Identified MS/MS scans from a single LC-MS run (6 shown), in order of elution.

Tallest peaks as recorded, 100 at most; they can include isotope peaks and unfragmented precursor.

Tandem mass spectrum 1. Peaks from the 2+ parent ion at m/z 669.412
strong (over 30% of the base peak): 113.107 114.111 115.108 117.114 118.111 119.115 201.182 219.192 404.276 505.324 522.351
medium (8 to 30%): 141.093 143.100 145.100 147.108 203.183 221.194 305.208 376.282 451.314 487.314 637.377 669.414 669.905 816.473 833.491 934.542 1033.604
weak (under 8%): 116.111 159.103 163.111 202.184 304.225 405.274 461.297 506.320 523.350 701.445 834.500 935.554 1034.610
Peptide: (+304.21)-VTPVN(+0.98)AK(+304.21)
Probability correct: 99%
Other contenders: none
Monoisotopic mass: 1336.8176 Da; Matched intensity: 76%
Labelled peaks:
tag reporter 115.108
tag reporter 119.115
b1 404.276
tag reporter 118.111
tag reporter 117.114
y2 522.351
tag reporter 114.111
tag reporter 113.107
b2 505.324
intact tag 305.208
y3 637.377
prec++ 669.414
y5 833.491
a1 376.282
y1 451.314
b5 816.473
b2-H2O 487.314
y6 934.542
y2 isotope 523.350
y5 isotope 834.500
b4 701.445
tag reporter 116.111

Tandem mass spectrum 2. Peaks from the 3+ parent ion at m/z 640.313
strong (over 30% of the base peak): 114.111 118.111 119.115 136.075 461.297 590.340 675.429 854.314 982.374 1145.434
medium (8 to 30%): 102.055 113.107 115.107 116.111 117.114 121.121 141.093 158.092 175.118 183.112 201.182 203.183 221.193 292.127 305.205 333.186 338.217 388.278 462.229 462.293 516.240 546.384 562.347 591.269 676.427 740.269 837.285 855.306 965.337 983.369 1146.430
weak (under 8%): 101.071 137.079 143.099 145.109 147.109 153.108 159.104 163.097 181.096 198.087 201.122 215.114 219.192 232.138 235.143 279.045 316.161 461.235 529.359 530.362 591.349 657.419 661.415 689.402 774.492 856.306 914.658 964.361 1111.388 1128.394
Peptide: IK(+304.21)EVYQNC(+45.99)EETGR
Probability correct: 99%
Other contenders: none
Monoisotopic mass: 1917.9231 Da; Matched intensity: 74%; Protein: Uncharacterized protein (T4D_3110, A0A0V1FSQ8)
Labelled peaks:
imm(Y) 136.075
tag reporter 118.111
tag reporter 119.115
b7++ 590.340
b3 675.429
y7 854.314
y9 1145.434
y8 982.374
tag reporter 114.111
y8-NH3 965.337
imm(E) 102.055
tag reporter 115.107
tag reporter 117.114
y3 333.186
internal-K(+304.21)E 562.347
y6 740.269
y4 462.229
y1 175.118
b2 546.384
tag reporter 116.111
y1-NH3 158.092
y9 isotope 1146.430
y5 591.269
internal-YQ 292.127
y7-NH3 837.285
tag reporter 121.121
y8 isotope 983.369
tag reporter 113.107
b3 isotope 676.427
b3++ 338.217
internal-K(+304.21)EV 661.415
b4 774.492
imm(Y) isotope 137.079
y2 232.138
y9-NH3 1128.394
y3-NH3 316.161
b3-H2O 657.419
b2-NH3 529.359
y8-H2O 964.361
imm(Q) 101.071
y2-NH3 215.114
internal-C(+45.99)E 279.045

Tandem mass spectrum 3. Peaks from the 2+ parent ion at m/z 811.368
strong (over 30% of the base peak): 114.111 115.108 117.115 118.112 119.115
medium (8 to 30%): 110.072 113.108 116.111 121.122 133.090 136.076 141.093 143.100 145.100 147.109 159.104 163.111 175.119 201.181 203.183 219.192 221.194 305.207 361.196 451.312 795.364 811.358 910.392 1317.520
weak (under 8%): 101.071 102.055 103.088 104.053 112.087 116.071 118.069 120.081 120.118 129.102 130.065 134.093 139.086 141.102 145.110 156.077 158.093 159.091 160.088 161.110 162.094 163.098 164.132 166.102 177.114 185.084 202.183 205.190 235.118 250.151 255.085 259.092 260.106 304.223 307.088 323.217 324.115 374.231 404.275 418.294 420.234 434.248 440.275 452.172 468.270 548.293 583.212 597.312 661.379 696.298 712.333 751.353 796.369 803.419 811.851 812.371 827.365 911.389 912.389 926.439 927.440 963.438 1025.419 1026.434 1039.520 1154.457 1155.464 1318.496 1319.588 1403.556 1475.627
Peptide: (+304.21)-YEN(+0.98)DVLMQC(+45.99)R
Probability correct: 99%
Other contenders: none
Monoisotopic mass: 1620.7253 Da; Matched intensity: 59%
Labelled peaks:
tag reporter 115.108
tag reporter 119.115
tag reporter 118.112
tag reporter 114.111
tag reporter 117.115
tag reporter 116.111
tag reporter 113.108
tag reporter 121.122
y7 910.392
imm(Y) 136.076
y1 175.119
y6 795.364
y8 1025.419
b1 468.270
a1 440.275
y7 isotope 911.389
imm(Q) 101.071
y9 1154.457
b2 597.312
b3 712.333
y1-NH3 158.093
imm(E) 102.055
b4 827.365
b5 926.439
b6 1039.520
imm(M) 104.053
y6 isotope 796.369
y5 696.298
tag reporter 120.118
imm(R-NH3) 112.087
y7 2nd isotope 912.389
y2 324.115
y9 isotope 1155.464
y4 583.212
y2-NH3 307.088
y3 452.172
b5 isotope 927.440

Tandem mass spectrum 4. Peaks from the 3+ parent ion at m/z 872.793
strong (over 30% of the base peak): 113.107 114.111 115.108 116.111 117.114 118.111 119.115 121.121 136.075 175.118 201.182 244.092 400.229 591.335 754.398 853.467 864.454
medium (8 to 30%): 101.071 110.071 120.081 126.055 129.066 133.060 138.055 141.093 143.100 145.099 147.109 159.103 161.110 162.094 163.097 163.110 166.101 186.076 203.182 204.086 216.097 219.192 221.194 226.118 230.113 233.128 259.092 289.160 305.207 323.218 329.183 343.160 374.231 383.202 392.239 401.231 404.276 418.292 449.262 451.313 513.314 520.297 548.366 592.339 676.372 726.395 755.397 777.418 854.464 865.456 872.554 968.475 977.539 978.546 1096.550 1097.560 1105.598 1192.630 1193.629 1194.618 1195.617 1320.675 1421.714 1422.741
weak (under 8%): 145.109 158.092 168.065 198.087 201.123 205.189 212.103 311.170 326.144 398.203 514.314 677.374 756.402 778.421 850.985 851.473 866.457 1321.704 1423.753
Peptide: (+304.21)-SGAAYVN(+0.98)QVTQSQLSTYLPQR
Probability correct: 98%
Other contenders: none
Monoisotopic mass: 2615.3498 Da; Matched intensity: 70%; Protein: Uncharacterized protein (T4D_2429, A0A0V1FQ63)
Labelled peaks:
tag reporter 115.108
tag reporter 119.115
y3 400.229
b5 754.398
tag reporter 118.111
tag reporter 114.111
b4 591.335
b6 853.467
imm(Y) 136.075
y7 864.454
tag reporter 121.121
tag reporter 116.111
tag reporter 113.107
tag reporter 117.114
y1 175.118
internal-N(+0.98)Q 244.092
y4 513.314
b8 1096.550
y3-NH3 383.202
y8 977.539
y7 isotope 865.456
y10 1192.630
b3 520.297
b5 isotope 755.397
internal-TQ 230.113
internal-QS 216.097
y10 isotope 1193.629
imm(Q) 101.071
b6 isotope 854.464
b7 968.475
y3 isotope 401.231
internal-VN(+0.98)Q 343.160
b8 isotope 1097.560
b9 1195.617
y8 isotope 978.546
y12 1421.714
b1 392.239
internal-PQ 226.118
y6 777.418
y9 1105.598
y5 676.372
y11 1320.675
internal-GA 129.066
b4 isotope 592.339
b2 449.262
y4 isotope 514.314
y1-NH3 158.092
internal-VT 201.123
internal-QS-H2O 198.087
b5 2nd isotope 756.402
y5 isotope 677.374
internal-TQ-H2O 212.103
y7 2nd isotope 866.457
y6 isotope 778.421

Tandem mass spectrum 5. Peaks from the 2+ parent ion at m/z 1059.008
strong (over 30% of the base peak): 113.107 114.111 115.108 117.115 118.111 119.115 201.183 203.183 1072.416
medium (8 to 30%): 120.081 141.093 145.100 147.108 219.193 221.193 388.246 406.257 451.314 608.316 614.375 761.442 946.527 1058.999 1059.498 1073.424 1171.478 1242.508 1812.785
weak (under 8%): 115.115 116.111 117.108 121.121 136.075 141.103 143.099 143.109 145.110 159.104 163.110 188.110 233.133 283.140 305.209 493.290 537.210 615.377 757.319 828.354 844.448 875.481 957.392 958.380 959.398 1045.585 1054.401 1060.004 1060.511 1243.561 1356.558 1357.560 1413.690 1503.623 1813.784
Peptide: (+304.21)-TSDC(+45.99)AEDVANFYK(+304.21)
Probability correct: 99%
Other contenders: none
Monoisotopic mass: 2116.0067 Da; Matched intensity: 73%; Peptide ends: one end was not made by the enzyme
Labelled peaks:
tag reporter 118.111
tag reporter 114.111
tag reporter 119.115
tag reporter 115.108
tag reporter 113.107
b7 1072.416
tag reporter 117.115
y1 451.314
b3 608.316
prec++ 1058.999
prec++ isotope 1059.498
b7 isotope 1073.424
y2 614.375
b8 1171.478
b1 406.257
b9 1242.508
y3 761.442
y5 946.527
b10 1356.558
imm(Y) 136.075
b4 757.319
b10 isotope 1357.560
prec++ 2nd isotope 1060.004
intact tag 305.209
tag reporter 121.121
tag reporter 115.115
tag reporter 116.111
b6 957.392
b7-H2O 1054.401
y6 1045.585
b5 828.354
b2 493.290
prec++ 3rd isotope 1060.511
b11 1503.623
y4 875.481
y2 isotope 615.377
tag reporter 117.108

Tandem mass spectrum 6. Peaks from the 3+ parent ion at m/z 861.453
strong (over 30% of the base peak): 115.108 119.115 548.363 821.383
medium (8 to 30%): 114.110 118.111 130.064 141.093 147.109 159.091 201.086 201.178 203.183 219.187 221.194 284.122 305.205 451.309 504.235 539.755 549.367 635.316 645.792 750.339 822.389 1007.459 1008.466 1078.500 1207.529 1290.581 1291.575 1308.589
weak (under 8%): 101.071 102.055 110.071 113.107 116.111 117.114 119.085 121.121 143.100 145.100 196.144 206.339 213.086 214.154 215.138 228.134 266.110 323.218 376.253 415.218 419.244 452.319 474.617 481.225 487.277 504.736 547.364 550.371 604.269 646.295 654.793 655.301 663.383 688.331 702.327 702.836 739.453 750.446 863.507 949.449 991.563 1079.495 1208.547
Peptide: (+304.21)-NTDN(+0.98)AWAETIAVQISDPK(+304.21)
Probability correct: 85%
Other contenders: (+304.21)-N(+0.98)TDNAWAETIAVQISDPK(+304.21) (prob. 5%)
Monoisotopic mass: 2581.3485 Da; Matched intensity: 65%
Labelled peaks (first sequence):
y2 548.363
tag reporter 119.115
tag reporter 115.108
b5 821.383
imm(W) 159.091
b6 1007.459
y2 isotope 549.367
b9-H2O 1290.581
y1 451.309
tag reporter 114.110
b6 isotope 1008.466
tag reporter 118.111
b7 1078.500
b5 isotope 822.389
b9 1308.589
internal-AE 201.086
b9-H2O isotope 1291.575
y5 863.507
internal-DP 213.086
tag reporter 113.107
imm(E) 102.055
y6 991.563
internal-VQ 228.134
internal-TI 215.138
tag reporter 116.111
tag reporter 117.114
imm(Q) 101.071
b7 isotope 1079.495
tag reporter 121.121
y6-H2O++ 487.277
y2 2nd isotope 550.371

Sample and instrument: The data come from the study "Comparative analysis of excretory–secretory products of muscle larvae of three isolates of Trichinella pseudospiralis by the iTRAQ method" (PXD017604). This one is from Trichinella pseudospiralis. Excretory-secretory products of muscle larvae from three geographic isolates of Trichinella pseudospiralis (Russia, USA, Australia) were compared by iTRAQ-based quantitative proteomics. Each isolate was labelled with two iTRAQ channels, and all six were pooled, so every run holds all isolates. Recorded for this sample: material: excretory-secretory products of muscle larvae; time: muscle larva stage; isolates mixed: USA, Australia, Russia (2 channels each). Cleavage enzyme: trypsin. These spectra were measured on Q Exactive.